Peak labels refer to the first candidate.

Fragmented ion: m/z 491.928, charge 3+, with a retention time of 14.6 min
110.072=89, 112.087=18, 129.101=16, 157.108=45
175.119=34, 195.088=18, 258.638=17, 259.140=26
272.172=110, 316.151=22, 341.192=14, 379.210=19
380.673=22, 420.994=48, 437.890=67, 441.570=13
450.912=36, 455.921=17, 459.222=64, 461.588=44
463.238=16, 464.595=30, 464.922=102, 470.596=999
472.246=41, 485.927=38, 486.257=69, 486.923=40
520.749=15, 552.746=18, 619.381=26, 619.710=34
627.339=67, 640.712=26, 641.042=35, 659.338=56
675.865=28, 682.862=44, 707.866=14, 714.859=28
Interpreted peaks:
parent-CH4SO 3+ 470.596
parent-NH3 3+ 486.257
y12-CH4SO 2+ 627.339
y12 2+ 659.338
y1-H2O 157.108
parent-H2O 3+ 485.927
y1 175.119
y2-NH3 259.140
immonium R-NH3 112.087
Candidates:
#1 RPAQSVNR(me2)GGM(ox)TR (0.30)
#2 RP(ox)AQSVNR(me2)GGMTR (0.05)
Too few site-determining ions to place the modification firmly.
Neutral mass: 1472.762 Da

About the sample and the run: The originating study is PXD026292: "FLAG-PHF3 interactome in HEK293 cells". The analysed material came from Homo sapiens. The sample: strain: HEK293T; material: cells (anti-FLAG immunoprecipitate); treatment: empty vector control; time: 48 h after transfection; extract: glycine eluate, trypsin digest. The protease used was trypsin. The fragmentation method was HCD, and the measurements were made on Q Exactive.